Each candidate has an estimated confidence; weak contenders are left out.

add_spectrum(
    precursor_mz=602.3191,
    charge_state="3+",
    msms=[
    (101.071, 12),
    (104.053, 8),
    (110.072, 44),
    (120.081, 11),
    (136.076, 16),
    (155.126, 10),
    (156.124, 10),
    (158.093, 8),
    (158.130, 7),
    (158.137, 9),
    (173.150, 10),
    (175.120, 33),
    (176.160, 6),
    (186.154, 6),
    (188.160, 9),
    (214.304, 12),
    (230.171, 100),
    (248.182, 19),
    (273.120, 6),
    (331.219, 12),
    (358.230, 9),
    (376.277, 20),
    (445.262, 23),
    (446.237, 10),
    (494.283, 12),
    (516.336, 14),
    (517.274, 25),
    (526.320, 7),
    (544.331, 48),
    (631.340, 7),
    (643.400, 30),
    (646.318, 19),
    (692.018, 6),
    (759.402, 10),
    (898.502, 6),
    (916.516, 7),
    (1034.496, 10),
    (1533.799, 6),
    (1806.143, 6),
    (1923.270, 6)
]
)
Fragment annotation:
101.071	immonium Q
104.053	immonium M
158.093	y1-17
175.120	y1
230.171	intact tag
273.120	y2-17
358.230	b1
445.262	b2
446.237	y4
516.336	a3
517.274	y5
526.320	b3-18
544.331	b3
643.400	b4
646.318	y6
759.402	y7
1034.496	y10
Ranking:
1. (tmt)-QSVVQSGMLEAGVDR	99%
Modifications: a TMT 6/10/11-plex tag on the N-terminus | Formula: C72[13C]4H130N21[15N]O26S | Error: +0.2 ppm | Intensity explained: 59% | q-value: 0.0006 | Source protein: Biorientation of chromosomes in cell division protein 1 (BOD1, Q96IK1) | Location: 117-131 | Precursor neutral mass: 1803.935 Da | Residues whose order the peaks leave open: S6-M8, G12-D14

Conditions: The sample under study is from Homo sapiens. Sample details: strain: iPSC line with NKX2-1 GFP and SFTPC tdTomato reporters; material: iPSC-derived alveolar epithelial type 2 cells; genotype: doxycycline-inducible KRAS G12D in AAVS1; extract: whole proteome; tmt mix: doxycycline vs vehicle. Cleaved with trypsin. Acquired on Q Exactive HF-X. These are deconvoluted peaks, so an ion of higher charge, the precursor included, can appear at its 1+ m/z.